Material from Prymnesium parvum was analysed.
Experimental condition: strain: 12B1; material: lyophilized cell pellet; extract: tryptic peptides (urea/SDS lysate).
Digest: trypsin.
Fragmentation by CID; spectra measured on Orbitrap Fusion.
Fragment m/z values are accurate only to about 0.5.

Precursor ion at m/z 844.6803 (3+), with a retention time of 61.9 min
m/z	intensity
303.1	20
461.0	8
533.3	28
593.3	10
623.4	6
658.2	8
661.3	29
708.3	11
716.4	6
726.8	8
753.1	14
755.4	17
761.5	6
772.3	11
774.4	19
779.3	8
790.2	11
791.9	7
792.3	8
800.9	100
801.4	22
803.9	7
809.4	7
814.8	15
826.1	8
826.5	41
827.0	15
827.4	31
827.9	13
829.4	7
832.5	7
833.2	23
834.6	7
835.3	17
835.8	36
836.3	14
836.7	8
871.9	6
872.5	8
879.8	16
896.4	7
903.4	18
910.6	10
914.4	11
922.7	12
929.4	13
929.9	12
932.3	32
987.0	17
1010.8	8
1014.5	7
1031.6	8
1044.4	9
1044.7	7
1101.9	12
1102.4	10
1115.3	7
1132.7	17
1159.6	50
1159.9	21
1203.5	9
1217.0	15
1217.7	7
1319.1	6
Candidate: VDDDDDDAAPHYATQELQDDQR
Estimated probability: 0.99
PTMs: none | Molecular formula: C102H150N30O46 | Theoretical neutral mass: 2531.0320 Da | Precursor error: -5.1 ppm | Intensity explained: 48% | Backbone bonds with an ion: 16 of 21 | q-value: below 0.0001 | Source protein: Tyrosine specific protein phosphatases domain-containing protein (AB1Y20_017587, A0AB34JM10) | Protein positions: 89-110 | Order not fixed by the main ion series: P10-Y12, Q21-R22
Ion assignments: y2 (303.1) | y4 (533.3) | y5 (661.3) | b7-H2O (772.3) | y6 (774.4) | b7 (790.2) | y13-H2O++ (791.9) | y13++ (800.9) | y15++ (871.9) | b16++ (879.8) | y7 (903.4) | b9-H2O (914.4) | y16++ (929.4) | b9 (932.3) | y17++ (987.0) | y8-NH3 (1014.5) | y8 (1031.6) | y18++ (1044.4) | y19++ (1101.9) | y9 (1132.7) | y20++ (1159.6) | y10 (1203.5) | y21++ (1217.0)